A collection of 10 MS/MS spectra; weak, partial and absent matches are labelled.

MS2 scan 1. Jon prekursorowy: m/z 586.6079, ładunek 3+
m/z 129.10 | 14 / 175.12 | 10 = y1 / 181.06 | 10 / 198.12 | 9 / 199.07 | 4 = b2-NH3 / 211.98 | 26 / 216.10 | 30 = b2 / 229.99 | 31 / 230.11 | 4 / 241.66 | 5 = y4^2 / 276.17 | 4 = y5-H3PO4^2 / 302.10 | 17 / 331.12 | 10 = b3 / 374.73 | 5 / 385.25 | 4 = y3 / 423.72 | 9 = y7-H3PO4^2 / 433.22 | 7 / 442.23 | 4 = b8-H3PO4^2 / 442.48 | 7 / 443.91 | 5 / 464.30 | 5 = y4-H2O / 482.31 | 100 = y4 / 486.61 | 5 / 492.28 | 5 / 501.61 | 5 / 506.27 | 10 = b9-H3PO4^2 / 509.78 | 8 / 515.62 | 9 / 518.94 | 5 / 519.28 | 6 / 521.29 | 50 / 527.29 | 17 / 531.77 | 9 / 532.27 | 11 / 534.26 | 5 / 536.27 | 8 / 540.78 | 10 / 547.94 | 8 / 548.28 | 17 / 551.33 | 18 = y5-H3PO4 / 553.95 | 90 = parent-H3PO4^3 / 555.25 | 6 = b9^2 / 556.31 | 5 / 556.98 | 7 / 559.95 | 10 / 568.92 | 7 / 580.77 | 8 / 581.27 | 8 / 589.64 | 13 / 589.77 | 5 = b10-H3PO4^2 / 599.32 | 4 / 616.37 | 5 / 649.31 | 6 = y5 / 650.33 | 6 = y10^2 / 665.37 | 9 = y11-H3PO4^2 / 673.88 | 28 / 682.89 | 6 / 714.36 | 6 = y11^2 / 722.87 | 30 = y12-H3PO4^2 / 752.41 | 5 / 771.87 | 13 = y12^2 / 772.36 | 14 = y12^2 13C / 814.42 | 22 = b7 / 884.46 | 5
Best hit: SQDQARKS[Phospho]KS[Phospho]PPLR, probability 99%
Source protein: Serine/threonine-protein kinase PRP4 homolog (Prp4k, Q61136)
Protein positions: 233-246

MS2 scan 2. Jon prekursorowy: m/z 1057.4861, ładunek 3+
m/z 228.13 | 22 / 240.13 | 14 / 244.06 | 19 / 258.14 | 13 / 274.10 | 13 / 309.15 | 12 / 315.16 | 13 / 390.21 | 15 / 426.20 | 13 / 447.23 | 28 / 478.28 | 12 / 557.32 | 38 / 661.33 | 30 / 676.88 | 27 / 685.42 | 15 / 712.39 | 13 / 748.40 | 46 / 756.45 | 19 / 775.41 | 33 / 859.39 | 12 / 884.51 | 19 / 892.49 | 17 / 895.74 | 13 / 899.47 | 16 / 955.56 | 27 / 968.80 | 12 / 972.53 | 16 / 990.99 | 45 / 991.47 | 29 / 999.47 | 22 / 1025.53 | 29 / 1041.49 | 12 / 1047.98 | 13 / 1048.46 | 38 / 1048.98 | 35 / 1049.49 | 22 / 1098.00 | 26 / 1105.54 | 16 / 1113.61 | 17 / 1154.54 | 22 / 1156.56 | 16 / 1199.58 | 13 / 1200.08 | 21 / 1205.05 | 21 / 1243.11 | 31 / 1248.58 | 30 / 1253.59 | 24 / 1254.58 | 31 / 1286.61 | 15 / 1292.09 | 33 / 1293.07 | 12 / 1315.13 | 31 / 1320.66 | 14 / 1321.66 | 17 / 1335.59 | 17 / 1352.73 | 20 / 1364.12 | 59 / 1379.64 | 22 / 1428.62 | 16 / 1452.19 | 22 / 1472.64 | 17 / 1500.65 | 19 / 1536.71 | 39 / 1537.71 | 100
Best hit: unknown

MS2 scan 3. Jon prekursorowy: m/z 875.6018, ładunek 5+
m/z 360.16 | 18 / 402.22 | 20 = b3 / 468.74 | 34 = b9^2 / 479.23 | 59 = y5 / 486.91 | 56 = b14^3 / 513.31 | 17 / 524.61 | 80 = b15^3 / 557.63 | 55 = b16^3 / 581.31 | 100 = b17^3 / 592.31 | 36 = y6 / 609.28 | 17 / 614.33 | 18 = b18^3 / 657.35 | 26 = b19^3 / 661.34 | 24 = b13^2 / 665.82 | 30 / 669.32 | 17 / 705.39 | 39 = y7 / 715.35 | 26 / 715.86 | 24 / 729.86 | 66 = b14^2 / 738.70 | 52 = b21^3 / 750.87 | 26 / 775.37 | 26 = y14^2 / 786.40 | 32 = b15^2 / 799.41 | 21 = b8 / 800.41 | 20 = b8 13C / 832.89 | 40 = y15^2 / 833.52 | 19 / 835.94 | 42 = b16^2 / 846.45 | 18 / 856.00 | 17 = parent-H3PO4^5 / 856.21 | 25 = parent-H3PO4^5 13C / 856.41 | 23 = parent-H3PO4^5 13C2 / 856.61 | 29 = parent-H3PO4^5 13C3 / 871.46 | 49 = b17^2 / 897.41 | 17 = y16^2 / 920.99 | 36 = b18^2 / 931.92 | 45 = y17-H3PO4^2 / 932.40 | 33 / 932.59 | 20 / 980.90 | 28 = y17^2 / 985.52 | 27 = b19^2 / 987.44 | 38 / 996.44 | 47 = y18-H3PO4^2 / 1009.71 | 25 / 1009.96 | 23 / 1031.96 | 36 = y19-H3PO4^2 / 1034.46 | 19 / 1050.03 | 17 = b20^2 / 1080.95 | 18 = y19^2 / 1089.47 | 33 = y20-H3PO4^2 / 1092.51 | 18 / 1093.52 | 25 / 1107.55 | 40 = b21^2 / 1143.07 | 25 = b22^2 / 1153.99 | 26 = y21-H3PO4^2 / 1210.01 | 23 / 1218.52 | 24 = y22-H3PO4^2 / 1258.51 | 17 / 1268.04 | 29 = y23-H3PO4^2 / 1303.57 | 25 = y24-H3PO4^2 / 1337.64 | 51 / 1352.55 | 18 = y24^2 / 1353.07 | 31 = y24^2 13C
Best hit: LKC[Carbamidomethyl]GSGPVHISGQHLVAVEEDAES[Phospho]EDEDEEDVKLLGMSGK, probability 99%
Source protein: Nucleophosmin (Npm1, Q61937)
Protein positions: 102-141

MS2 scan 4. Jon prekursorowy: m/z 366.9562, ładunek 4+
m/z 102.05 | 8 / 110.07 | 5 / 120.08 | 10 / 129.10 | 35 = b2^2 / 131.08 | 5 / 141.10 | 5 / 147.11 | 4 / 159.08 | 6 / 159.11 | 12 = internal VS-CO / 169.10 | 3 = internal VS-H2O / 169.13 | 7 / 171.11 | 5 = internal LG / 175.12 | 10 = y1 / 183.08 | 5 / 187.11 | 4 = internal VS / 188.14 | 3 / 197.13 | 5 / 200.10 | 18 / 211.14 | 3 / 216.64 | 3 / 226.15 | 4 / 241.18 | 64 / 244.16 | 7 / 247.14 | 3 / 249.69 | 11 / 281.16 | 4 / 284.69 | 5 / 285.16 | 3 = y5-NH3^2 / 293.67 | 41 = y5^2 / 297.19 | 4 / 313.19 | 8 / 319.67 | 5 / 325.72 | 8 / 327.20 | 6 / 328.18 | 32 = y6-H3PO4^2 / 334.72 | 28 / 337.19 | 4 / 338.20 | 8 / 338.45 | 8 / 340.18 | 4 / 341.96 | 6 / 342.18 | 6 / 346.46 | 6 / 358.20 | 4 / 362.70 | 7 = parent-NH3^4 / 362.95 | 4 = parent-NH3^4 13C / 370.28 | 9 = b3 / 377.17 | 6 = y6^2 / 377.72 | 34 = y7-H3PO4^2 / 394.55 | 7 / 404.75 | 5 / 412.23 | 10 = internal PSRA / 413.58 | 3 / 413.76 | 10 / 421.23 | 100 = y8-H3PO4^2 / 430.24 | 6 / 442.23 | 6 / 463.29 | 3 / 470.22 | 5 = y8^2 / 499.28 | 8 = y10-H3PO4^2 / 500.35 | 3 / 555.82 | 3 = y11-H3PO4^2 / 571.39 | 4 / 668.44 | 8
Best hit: KKLGVSVS[Phospho]PSRAR, probability 98%
Source protein: Zinc finger CCCH domain-containing protein 18 (Zc3h18, Q0P678)
Protein positions: 523-535

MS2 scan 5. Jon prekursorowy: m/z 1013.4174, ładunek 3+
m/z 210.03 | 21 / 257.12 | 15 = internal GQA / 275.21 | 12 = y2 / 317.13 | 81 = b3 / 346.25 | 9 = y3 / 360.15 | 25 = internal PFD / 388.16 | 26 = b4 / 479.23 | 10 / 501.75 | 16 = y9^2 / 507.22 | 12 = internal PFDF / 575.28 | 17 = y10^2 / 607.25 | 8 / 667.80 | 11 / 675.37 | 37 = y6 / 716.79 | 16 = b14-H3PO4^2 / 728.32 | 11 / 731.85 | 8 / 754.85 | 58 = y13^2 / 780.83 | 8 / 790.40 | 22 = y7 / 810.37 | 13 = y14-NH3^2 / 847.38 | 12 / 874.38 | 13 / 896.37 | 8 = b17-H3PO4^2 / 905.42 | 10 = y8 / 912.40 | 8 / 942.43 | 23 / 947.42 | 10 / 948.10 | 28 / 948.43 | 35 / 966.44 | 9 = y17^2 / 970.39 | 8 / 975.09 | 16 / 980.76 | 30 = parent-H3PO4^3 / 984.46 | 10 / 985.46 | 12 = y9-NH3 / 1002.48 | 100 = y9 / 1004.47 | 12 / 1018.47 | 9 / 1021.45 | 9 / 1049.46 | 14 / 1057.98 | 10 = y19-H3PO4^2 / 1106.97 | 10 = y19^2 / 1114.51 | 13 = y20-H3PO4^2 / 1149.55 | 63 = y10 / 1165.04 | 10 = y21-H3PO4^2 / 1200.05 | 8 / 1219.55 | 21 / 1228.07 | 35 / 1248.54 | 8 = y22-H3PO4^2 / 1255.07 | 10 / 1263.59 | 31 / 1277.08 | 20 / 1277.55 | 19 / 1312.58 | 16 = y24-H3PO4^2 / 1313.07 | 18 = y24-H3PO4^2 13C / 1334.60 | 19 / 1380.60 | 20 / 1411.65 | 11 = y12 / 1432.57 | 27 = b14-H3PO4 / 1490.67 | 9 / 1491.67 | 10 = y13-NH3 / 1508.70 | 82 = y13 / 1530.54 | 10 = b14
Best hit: MGQAGS[Phospho]TIS[Phospho]NSHAQPFDFPDDSQNAKK, probability 70% or MGQAGS[Phospho]TISNS[Phospho]HAQPFDFPDDSQNAKK, probability 20% or MGQAGST[Phospho]IS[Phospho]NSHAQPFDFPDDSQNAKK, probability 5%
Source protein: Gap junction alpha-1 protein (Gja1, P23242)
Protein positions: 320-346

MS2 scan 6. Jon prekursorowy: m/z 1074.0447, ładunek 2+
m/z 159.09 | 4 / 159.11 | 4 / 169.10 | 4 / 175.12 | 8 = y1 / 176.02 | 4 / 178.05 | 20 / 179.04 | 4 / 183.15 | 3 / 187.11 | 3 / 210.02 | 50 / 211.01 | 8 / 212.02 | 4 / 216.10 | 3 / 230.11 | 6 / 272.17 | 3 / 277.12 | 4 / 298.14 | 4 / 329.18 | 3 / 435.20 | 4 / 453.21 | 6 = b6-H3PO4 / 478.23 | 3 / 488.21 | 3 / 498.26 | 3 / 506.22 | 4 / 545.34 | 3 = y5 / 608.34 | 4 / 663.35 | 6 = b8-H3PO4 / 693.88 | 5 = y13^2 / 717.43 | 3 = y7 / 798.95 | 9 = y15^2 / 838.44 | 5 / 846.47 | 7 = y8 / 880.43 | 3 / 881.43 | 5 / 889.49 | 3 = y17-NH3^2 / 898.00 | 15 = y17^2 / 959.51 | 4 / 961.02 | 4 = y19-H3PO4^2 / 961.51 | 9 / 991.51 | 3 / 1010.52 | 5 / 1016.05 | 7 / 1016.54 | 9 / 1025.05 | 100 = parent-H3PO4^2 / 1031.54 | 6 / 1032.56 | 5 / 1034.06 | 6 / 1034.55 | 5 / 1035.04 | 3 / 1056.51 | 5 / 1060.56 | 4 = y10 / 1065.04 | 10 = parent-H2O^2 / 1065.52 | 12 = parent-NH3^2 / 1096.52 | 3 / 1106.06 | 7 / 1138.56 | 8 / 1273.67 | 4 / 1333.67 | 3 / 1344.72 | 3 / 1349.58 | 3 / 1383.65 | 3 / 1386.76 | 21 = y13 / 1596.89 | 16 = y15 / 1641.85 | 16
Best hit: GAGS[Phospho]PTPLPTKVDEATSGLIR, probability 95%
Source protein: BRD4-interacting chromatin-remodeling complex-associated protein (Bicra, F8VPZ9)
Protein positions: 1424-1444

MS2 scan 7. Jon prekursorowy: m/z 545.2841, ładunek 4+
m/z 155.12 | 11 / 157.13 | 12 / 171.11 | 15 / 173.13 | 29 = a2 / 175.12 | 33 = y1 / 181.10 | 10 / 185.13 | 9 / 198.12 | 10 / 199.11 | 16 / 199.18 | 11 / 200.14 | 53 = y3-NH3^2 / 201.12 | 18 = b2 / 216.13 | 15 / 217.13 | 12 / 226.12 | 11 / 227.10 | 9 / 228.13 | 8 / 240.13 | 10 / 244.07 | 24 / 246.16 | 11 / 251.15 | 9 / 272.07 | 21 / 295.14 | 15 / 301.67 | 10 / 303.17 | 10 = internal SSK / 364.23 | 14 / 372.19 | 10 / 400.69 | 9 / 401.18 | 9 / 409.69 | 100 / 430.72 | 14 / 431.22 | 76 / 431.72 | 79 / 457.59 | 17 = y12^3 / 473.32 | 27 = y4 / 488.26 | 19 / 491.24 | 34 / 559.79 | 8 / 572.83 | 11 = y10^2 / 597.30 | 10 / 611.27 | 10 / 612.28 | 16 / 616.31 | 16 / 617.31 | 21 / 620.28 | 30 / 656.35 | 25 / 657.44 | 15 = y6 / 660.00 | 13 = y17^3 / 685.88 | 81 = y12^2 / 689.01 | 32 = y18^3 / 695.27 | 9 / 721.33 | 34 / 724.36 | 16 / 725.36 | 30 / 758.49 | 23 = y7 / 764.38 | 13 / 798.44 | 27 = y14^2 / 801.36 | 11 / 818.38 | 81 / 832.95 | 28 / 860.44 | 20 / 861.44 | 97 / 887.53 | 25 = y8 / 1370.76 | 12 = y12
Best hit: ISSKS[Phospho]PQPEEKETLAGLKR, probability 95%
Source protein: Proliferation marker protein Ki-67 (Mki67, E9PVX6)
Protein positions: 2645-2663

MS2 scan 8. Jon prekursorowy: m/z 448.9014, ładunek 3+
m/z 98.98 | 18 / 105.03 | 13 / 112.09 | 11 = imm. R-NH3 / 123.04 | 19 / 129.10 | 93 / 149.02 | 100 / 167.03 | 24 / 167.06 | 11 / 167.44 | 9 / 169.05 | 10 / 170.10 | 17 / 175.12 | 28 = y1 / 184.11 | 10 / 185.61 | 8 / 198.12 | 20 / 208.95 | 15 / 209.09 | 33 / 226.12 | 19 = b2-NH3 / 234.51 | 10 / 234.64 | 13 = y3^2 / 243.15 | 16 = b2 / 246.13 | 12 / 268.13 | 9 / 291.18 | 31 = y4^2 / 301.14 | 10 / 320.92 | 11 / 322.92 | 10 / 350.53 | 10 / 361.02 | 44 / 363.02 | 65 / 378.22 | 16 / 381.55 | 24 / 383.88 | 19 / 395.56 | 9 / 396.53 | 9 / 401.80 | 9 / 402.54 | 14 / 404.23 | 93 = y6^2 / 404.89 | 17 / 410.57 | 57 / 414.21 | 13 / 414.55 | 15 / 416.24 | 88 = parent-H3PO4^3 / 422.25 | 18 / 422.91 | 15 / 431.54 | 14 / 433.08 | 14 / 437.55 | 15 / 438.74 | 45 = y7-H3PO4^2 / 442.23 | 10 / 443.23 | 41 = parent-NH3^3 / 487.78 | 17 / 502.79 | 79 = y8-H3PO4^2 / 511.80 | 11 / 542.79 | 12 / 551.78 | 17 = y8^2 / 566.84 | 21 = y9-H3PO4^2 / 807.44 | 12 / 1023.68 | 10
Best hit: NKKS[Phospho]PEIHRR, probability 99%
Source protein: Thyroid hormone receptor-associated protein 3 (Thrap3, Q569Z6)
Protein positions: 666-675

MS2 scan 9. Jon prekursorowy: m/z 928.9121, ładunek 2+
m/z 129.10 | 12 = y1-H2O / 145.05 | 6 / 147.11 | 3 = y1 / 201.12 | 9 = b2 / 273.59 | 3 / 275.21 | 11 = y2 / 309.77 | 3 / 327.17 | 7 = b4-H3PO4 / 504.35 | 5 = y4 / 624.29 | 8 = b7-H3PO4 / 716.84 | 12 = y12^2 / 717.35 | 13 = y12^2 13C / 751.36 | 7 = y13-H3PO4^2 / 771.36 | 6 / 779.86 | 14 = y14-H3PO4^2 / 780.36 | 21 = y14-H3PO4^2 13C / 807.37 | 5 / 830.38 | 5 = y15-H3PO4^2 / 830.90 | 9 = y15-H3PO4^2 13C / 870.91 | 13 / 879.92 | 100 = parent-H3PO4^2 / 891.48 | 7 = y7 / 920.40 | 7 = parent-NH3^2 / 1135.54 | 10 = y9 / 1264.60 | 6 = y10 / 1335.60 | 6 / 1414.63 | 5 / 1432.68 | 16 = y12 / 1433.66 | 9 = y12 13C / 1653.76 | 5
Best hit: VTGS[Phospho]PAEEDEEETKKK, probability 99%
Source protein: Coilin (Coil, Q5SU73)
Protein positions: 168-183

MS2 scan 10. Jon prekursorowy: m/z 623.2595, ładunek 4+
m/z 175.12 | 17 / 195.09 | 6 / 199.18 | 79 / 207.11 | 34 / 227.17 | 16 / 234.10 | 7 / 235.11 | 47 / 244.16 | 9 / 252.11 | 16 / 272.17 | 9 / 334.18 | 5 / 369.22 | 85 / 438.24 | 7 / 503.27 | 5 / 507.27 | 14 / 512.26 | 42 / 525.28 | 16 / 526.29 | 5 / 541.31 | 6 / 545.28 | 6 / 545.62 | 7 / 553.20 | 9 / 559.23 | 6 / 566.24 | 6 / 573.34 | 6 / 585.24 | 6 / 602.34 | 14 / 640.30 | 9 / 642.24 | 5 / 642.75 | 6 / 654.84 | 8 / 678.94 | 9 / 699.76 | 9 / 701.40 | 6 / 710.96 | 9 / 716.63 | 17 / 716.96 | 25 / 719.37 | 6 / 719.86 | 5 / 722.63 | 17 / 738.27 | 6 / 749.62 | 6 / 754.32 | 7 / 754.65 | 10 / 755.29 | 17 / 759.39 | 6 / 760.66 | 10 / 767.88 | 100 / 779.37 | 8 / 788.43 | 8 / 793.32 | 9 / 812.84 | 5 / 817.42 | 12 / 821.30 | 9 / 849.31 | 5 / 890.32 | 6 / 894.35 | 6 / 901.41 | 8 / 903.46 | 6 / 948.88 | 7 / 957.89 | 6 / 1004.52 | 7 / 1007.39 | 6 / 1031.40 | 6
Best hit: none found

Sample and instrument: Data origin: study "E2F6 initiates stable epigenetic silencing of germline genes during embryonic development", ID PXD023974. Material from Mus musculus was analysed. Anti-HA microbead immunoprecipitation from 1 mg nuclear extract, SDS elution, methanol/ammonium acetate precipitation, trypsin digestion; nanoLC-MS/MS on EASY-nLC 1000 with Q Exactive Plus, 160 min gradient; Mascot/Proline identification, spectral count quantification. For these measurements the instrument was Q Exactive Plus.